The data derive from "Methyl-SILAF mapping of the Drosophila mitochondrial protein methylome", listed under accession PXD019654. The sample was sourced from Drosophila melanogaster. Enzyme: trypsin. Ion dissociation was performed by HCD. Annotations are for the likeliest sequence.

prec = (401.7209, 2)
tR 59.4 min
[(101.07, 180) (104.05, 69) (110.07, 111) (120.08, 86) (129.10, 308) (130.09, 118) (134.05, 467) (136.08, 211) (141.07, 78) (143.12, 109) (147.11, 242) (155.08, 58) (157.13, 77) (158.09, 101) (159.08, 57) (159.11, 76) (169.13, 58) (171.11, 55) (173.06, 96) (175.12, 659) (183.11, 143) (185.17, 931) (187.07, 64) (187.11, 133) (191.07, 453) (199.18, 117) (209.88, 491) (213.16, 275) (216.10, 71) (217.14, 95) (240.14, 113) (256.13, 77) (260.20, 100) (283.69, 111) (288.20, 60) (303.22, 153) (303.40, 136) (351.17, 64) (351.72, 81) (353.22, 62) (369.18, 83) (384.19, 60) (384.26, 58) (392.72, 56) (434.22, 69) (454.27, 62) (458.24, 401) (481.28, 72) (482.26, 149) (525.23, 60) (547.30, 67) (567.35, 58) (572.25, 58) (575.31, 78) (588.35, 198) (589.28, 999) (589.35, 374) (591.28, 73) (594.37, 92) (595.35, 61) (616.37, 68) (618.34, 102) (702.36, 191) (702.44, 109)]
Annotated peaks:
y1 +R 175.12
y4 +GPE 458.24
y5 +M 589.28
y6 +L 702.36
b2 +VL 213.16
y1-NH3 158.09
y3-NH3 384.19
y5-NH3 572.25
a2 185.17
Imm-M 104.05
Possible identities:
  VLMGPER via the M+1 peak - 0.75